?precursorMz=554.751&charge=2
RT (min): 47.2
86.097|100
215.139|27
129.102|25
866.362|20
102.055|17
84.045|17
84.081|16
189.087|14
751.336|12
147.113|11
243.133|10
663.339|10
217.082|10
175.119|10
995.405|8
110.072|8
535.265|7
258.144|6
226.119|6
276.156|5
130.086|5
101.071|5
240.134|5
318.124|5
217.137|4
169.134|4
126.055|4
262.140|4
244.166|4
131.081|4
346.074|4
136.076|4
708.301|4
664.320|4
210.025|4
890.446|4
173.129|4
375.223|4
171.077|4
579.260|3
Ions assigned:
86.097,imm. L/I
215.139,a2
866.362,y7
102.055,imm. E
84.045,imm. E-H2O
189.087,int SE-CO
751.336,y6
243.133,b2
217.082,int SE
175.119,y1
995.405,y8
535.265,y4
318.124,y2-NH3
Assignment: IEDSESLC[Carbamidomethyl]R (high, 99%)
Formula: C43H73N13O19S | Species: Glycine max | Residues the ladder does not order: S4-E5, S6-C8

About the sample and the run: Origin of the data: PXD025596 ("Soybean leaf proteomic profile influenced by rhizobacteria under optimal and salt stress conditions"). The sample was sourced from Glycine max. Soybean seeds were inoculated with the rhizobacteria Rhizobium sp. SL42, Hydrogenophaga sp. SL48, or both, with or without Bradyrhizobium japonicum, and grown under optimal or 150 mM NaCl conditions. Leaf proteomes were compared between inoculated and control plants to study growth promotion and salt stress responses. The sample: material: leaf; setting: growth chamber, vermiculite; time: 28 days after planting. Peptides were produced with trypsin as the protease. Spectrometer: Q Exactive HF.